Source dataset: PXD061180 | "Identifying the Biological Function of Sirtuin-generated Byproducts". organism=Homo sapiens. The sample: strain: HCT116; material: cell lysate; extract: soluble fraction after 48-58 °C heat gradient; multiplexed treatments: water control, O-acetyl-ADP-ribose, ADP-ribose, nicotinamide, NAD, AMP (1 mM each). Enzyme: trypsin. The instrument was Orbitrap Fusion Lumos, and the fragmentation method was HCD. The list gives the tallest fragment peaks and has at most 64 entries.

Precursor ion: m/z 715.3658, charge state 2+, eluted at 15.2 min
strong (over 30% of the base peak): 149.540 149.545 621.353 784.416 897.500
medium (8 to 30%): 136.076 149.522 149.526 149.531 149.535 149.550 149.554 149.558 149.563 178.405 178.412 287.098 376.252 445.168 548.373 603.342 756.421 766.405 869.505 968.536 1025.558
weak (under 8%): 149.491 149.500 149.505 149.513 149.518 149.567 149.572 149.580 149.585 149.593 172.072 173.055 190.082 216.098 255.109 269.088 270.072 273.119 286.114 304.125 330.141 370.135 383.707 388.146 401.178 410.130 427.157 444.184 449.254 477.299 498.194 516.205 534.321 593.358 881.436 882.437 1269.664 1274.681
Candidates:
#1 [TMTpro]-ATGSYIAGTNGN [99%]
Precursor error: +0.1 ppm; Intensity explained: 55%; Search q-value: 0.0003; Cleavage: one end was not made by the enzyme; Order taken from the database: G11-N12
Marked peaks: y2 = 190.082, y3 = 304.125, b1 = 376.252, b2 = 477.299, b3 = 534.321, b4 = 621.353, b5 = 784.416, b6 = 897.500, b7 = 968.536, b8 = 1025.558, y2-18 = 172.072, y2-17 = 173.055, y3-18 = 286.114, y3-17 = 287.098, y4-17 = 388.146, y5-18 = 444.184, y5-17 = 445.168, y6-17 = 516.205, b4-18 = 603.342, b5-18 = 766.405, a4 = 593.358, a5 = 756.421, a6 = 869.505, int(TN) = 216.098, int(GTN-18) = 255.109, int(GTN) = 273.119, int(GTNG) = 330.141, Y immonium = 136.076